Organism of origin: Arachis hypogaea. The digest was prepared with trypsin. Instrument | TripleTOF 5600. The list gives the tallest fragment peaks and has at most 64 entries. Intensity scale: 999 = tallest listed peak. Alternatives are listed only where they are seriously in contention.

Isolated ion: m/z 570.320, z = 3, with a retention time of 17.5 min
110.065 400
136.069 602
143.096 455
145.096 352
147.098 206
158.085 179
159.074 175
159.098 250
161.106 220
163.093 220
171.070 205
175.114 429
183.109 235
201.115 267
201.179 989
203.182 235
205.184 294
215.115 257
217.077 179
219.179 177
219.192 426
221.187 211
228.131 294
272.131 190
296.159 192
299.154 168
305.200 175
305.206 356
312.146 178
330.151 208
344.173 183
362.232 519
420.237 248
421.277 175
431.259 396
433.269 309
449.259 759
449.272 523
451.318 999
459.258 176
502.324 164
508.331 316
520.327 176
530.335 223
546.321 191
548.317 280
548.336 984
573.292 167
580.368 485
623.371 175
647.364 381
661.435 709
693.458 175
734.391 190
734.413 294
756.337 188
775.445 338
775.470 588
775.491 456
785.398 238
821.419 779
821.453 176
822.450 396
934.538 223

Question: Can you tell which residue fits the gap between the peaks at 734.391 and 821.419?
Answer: The spacing comes out at 87.028. That corresponds to serine (S), residue mass 87.032.

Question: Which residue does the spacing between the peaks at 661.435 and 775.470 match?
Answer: gap=114.035; residue=asparagine (N); residue mass=114.043

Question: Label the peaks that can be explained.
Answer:
459.258: y(4)
647.364: y(6) +TS
734.391: y(7) +S
821.419: y(8) +S
362.232: b(1) +(+304.21)-G
449.272: b(2) +S
548.336: b(3) +V
661.435: b(4) +I
775.470: b(5) +N
272.131: y(2)-NH3
431.259: b(2)-H2O
530.335: b(3)-H2O
421.277: a(2)

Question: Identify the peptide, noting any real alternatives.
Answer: (+304.21)-GSVINISSTSGLNR [high, 99%]